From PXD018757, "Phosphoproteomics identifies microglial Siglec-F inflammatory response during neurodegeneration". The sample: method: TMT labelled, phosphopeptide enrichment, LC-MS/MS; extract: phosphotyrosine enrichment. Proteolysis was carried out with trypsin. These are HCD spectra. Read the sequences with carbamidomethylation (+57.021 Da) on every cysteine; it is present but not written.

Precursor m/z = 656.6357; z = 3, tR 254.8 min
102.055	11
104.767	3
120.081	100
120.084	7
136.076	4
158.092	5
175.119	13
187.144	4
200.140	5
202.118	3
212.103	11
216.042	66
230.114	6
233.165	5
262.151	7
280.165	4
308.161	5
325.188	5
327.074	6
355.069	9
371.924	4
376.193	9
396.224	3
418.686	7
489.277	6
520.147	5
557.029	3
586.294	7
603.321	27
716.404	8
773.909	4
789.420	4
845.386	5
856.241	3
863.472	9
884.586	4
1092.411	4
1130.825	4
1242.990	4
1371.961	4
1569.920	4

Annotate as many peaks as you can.
175.119: y1+ +R; 262.151: y2+ +S; 376.193: y3+ +N; 489.277: y4+ +L; 603.321: y5+ +N; 716.404: y6+ +L; 863.472: y7+ +F; 230.114: b2+ +QT; 158.092: y1-NH3+; 212.103: b2-H2O+; 325.188: b3-H2O+; 396.224: b4-H2O+; 202.118: a2+; 520.147: internal FEY[+79.9663]; 102.055: imm E; 120.081: imm F; 136.076: imm Y; 216.042: imm Y(ph)

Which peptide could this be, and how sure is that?
QTIAGDFEY[+79.9663]FLNLNSR
Probability correct: 0.98

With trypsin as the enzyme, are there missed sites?
The peptide contains none.

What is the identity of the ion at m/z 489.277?
m/z: 489.277 | Ion: y4+ | Description: the last 4 residues (LNSR), charge 1+